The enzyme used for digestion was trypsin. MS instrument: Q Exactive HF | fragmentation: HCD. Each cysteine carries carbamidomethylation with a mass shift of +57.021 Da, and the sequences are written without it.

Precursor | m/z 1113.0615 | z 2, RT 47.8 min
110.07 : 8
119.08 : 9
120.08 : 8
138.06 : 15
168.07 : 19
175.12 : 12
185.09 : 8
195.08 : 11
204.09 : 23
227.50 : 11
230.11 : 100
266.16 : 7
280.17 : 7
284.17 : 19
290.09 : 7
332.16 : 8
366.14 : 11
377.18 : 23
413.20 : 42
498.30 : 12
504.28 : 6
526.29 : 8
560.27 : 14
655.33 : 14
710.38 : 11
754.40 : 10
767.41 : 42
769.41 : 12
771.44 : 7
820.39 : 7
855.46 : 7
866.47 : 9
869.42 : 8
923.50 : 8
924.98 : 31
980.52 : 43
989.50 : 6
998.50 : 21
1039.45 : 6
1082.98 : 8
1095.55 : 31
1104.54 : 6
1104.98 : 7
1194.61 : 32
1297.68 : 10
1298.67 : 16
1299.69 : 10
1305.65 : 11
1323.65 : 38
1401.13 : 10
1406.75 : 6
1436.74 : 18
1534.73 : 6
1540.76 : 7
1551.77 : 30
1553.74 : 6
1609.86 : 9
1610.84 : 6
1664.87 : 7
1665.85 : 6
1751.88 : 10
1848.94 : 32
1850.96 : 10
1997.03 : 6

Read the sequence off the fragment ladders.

Precursor m/z = 1113.0615, charge = 2+, neutral mass = 2224.108 Da.

y ions: C-terminus first, starting mass water plus a proton (19.018):
y2 284.17: +265.15 = a gap that could be H + K
y4 498.30: +214.13 = a gap that could be L/I + T
y6 710.38: +212.08 = a gap that could be D + P
y7 767.41: +57.03 = G
y8 866.47: +99.06 = V
y9 923.50: +57.03 = G
y10 980.52: +57.02 = G
y11 1095.55: +115.03 = D
y12 1194.61: +99.06 = V
y13 1323.65: +129.04 = E
y14 1436.74: +113.09 = L/I
y15 1551.77: +115.03 = D
y16 1664.87: +113.10 = L/I
y17 1751.88: +87.01 = S
y18 1848.94: +97.06 = P
End of the y ladder to MH+: 376.18 = an open gap

b ladder (N-terminus first), start = proton (1.007):
b2 230.11: +229.10 = a gap that could be Q + T
b3 377.18: +147.07 = F

So far the sequence reads <229.10>FPSLDLEVDGGVG<212.08><214.13><265.15>, with masses in place of the unread parts. Mass does not tell L from I, so L stands for either.

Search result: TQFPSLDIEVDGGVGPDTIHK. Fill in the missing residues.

229.10 = TQ (calculated 229.106)
212.08 = PD (calculated 212.080)
214.13 = TI (calculated 214.132)
265.15 = HK (calculated 265.154)
Peptide mass: 2224.101 Da (calculated).

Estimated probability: 0.99
Peak annotations: immonium H 110.07, immonium F 120.08, internal PS 185.09, b2 230.11, y2-H2O 266.16, y2 284.17, internal FPS 332.16, b3 377.18, internal PSLD 413.20, y4 498.30, internal PSLDI 526.29, internal PSLDIE 655.33, y6 710.38, y7 767.41, y8 866.47, y9 923.50, y18(2+) 924.98, y10 980.52, y19-H2O(2+) 989.50, y19(2+) 998.50, y11 1095.55, precursor-NH3(2+) 1104.54, y12 1194.61, y13-H2O 1305.65, y13 1323.65, y14 1436.74, y15-NH3 1534.73, y15 1551.77, y16 1664.87, y17 1751.88, y18 1848.94